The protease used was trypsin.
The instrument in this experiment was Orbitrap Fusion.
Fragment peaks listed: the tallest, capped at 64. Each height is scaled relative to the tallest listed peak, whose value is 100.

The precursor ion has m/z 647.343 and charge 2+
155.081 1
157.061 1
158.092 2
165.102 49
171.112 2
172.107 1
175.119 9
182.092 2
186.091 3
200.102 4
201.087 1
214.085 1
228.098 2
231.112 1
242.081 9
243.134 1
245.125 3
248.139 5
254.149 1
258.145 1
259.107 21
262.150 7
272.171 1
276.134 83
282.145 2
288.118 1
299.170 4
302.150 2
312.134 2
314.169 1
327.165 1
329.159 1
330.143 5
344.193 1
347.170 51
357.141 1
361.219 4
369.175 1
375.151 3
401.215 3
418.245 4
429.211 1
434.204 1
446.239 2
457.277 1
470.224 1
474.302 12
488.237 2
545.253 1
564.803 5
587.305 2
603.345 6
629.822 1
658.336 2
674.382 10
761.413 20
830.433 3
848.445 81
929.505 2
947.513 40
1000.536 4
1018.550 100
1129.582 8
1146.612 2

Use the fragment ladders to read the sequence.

The precursor at m/z 647.343, charge 2+, has a neutral mass of 1292.671 Da.

y ladder (C-terminus first), start = water + proton (19.018):
y1 175.119: +156.101 = R
y2 262.150: +87.031 = S
y3 361.219: +99.069 = V
y4 474.302: +113.083 = L/I
y5 603.345: +129.043 = E
y6 674.382: +71.037 = A
y7 761.413: +87.031 = S
y8 848.445: +87.032 = S
y9 947.513: +99.068 = V
y10 1018.550: +71.037 = A
y11 1146.612: +128.062 = Q
Step from the last y ion to MH+: 147.07 = F

b ions: N-terminus first, starting mass one proton (1.007):
b2 276.134: +275.127 = possibly F + Q, or K + M(+15.99) (order not shown)
b3 347.170: +71.036 = A
b4 446.239: +99.069 = V

Answer: the peptide is FQAVSSAELVSR, with calculated mass 1292.672 Da. Telling L from I takes more than these masses.

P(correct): 99%
Fragment assignments: 158.092 -> y1-NH3 | 171.112 -> int. AV | 172.107 -> int. QA-CO | 175.119 -> y1 | 200.102 -> int. QA | 201.087 -> int. AE | 243.134 -> int. EL | 245.125 -> y2-NH3 | 248.139 -> a2 | 258.145 -> int. AVS | 259.107 -> b2-NH3 | 262.150 -> y2 | 276.134 -> b2 | 288.118 -> int. SAE | 299.170 -> int. QAV | 314.169 -> int. AEL | 329.159 -> b3-H2O | 330.143 -> b3-NH3 | 344.193 -> y3-NH3 | 347.170 -> b3 | 361.219 -> y3 | 375.151 -> int. SSAE | 418.245 -> a4 | 429.211 -> b4-NH3 | 446.239 -> b4 | 457.277 -> y4-NH3 | 474.302 -> y4 | 564.803 -> y11-H2O 2+ | 603.345 -> y5 | 674.382 -> y6 | 761.413 -> y7 | 830.433 -> y8-H2O | 848.445 -> y8 | 929.505 -> y9-H2O | 947.513 -> y9 | 1000.536 -> y10-H2O | 1018.550 -> y10 | 1129.582 -> y11-NH3 | 1146.612 -> y11